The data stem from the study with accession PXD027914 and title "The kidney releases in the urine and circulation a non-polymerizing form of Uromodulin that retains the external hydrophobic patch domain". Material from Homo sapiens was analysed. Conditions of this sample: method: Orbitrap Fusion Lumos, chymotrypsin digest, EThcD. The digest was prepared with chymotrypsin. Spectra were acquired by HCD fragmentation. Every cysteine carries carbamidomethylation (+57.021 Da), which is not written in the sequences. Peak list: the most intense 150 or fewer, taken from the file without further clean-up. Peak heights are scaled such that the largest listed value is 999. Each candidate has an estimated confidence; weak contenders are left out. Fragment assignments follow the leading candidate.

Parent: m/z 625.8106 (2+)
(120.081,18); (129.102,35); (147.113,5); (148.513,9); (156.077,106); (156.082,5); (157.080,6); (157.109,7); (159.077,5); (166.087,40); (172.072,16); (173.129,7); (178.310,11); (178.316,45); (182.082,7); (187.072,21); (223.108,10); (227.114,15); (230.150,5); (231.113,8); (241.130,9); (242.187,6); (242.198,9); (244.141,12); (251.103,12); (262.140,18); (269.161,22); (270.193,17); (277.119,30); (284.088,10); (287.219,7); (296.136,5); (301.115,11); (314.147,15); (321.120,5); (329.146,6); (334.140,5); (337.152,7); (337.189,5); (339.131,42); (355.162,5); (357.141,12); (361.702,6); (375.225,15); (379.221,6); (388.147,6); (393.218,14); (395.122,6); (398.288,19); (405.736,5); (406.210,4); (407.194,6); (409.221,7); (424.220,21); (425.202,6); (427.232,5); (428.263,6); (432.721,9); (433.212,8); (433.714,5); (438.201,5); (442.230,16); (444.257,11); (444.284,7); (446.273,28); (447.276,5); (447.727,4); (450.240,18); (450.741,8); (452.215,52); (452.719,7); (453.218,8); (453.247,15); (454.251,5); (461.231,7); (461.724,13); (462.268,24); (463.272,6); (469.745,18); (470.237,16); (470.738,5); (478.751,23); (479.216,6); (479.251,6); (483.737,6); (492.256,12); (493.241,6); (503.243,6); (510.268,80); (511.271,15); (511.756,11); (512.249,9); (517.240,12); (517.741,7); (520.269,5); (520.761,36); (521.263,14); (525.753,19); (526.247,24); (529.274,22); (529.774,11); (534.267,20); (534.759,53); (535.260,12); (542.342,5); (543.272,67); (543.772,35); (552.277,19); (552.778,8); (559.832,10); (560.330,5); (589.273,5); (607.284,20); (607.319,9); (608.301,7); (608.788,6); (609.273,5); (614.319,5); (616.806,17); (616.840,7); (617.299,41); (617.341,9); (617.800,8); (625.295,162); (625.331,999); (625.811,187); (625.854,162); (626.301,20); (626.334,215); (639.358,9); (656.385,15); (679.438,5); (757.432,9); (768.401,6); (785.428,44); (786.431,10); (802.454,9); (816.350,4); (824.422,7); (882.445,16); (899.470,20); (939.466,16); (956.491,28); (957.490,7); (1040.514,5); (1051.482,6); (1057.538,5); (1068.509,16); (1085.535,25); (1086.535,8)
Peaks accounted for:
y1	166.087
b2	270.193
b3	398.288
b5	542.342
b6	656.385
b7	785.428
b7^2	393.218
b8	899.470
b8^2	450.240
b9	956.491
b9^2	478.751
b10	1085.535
b10^2	543.272
y2-H2O	277.119
y3-H2O	334.140
b6-NH3	639.358
b7-NH3	768.401
b8-NH3	882.445
b9-NH3	939.466
b9-H2O^2	469.745
b9-NH3^2	470.237
b10-NH3	1068.509
b10-H2O^2	534.267
b10-NH3^2	534.759
a2	242.198
a7	757.432
a10	1057.538
prec-H2O^2	616.806
prec-NH3^2	617.299
prec^2	625.811
GNE internal	301.115
SGNE internal	388.147
Imm-F	120.081
b8^2 iso1	450.741
b9-NH3^2 iso1	470.738
b9^2 iso1	479.251
b10-NH3^2 iso1	535.260
b10^2 iso1	543.772
prec-NH3^2 iso1	617.800
b7 iso1	786.431
b9 iso1	957.490
b10 iso1	1086.535
Proposed peptides:
  RIKSGNENGEF | confident
Error: +1.2 ppm | Intensity explained: 25% | Observed mass: 1249.607 Da | Order taken from the database: R1-I2, S4-G5